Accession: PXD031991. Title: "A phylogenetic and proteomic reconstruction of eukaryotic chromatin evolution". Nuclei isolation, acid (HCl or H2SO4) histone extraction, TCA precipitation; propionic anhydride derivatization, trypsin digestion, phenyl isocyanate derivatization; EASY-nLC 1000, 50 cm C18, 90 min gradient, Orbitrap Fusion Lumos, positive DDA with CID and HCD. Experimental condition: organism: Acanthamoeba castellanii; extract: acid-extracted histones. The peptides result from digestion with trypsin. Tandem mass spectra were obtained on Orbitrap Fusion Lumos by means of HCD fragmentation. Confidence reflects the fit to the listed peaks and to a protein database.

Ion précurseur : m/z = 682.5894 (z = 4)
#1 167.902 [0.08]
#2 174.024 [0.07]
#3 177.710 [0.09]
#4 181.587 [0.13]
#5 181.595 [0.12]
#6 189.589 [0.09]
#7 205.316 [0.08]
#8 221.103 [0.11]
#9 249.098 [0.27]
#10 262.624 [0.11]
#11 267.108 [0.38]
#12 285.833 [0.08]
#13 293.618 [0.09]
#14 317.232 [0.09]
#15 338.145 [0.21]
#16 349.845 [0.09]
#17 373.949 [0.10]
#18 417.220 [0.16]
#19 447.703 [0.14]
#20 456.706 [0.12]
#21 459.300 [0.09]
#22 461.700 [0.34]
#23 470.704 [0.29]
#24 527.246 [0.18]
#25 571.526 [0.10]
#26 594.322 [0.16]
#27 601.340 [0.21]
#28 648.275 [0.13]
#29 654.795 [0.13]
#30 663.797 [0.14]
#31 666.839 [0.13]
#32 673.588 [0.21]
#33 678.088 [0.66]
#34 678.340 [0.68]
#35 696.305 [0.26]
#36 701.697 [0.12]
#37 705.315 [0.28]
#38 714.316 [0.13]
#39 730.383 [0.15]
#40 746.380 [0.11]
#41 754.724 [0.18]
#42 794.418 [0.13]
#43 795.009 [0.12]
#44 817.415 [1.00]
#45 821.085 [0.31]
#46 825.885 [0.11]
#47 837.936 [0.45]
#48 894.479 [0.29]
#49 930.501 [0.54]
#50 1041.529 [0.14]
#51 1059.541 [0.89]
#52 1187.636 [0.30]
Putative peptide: EHAEHAAGHLSADTIKEISEK[+56.0262]NQR
Probability: 90%
Elemental formula: C114H183N37O41
Calculated monoisotopic mass: 2726.3372 Da
Protein match: Uncharacterized protein (NVIE_014250, A0A060HK41)
Stretches of unproven order: E1-H2, E4-H9, A12-D13, N22-R24
Peak labels:
#1 167.902 [0.08] <?>
#2 174.024 [0.07] <?>
#3 177.710 [0.09] <?>
#4 181.587 [0.13] <?>
#5 181.595 [0.12] <?>
#6 189.589 [0.09] <?>
#7 205.316 [0.08] <?>
#8 221.103 [0.11] <?>
#9 249.098 [0.27] <b2-H2O>
#10 262.624 [0.11] <?>
#11 267.108 [0.38] <b2>
#12 285.833 [0.08] <?>
#13 293.618 [0.09] <b5-H2O^2>
#14 317.232 [0.09] <?>
#15 338.145 [0.21] <b3>
#16 349.845 [0.09] <?>
#17 373.949 [0.10] <?>
#18 417.220 [0.16] <y3>
#19 447.703 [0.14] <?>
#20 456.706 [0.12] <?>
#21 459.300 [0.09] <?>
#22 461.700 [0.34] <b9-H2O^2>
#23 470.704 [0.29] <b9^2>
#24 527.246 [0.18] <b10^2>
#25 571.526 [0.10] <?>
#26 594.322 [0.16] <y9^2>
#27 601.340 [0.21] <y4>
#28 648.275 [0.13] <?>
#29 654.795 [0.13] <?>
#30 663.797 [0.14] <b13^2>
#31 666.839 [0.13] <?>
#32 673.588 [0.21] <?>
#33 678.088 [0.66] <prec-H2O^4>
#34 678.340 [0.68] <prec-NH3^4>
#35 696.305 [0.26] <?>
#36 701.697 [0.12] <?>
#37 705.315 [0.28] <b14-H2O^2>
#38 714.316 [0.13] <b14^2>
#39 730.383 [0.15] <y5>
#40 746.380 [0.11] <?>
#41 754.724 [0.18] <?>
#42 794.418 [0.13] <y13^2>
#43 795.009 [0.12] <?>
#44 817.415 [1.00] <y6>
#45 821.085 [0.31] <y22^3>
#46 825.885 [0.11] <?>
#47 837.936 [0.45] <y14^2>
#48 894.479 [0.29] <y15^2>
#49 930.501 [0.54] <y7>
#50 1041.529 [0.14] <y8-H2O>
#51 1059.541 [0.89] <y8>
#52 1187.636 [0.30] <y9>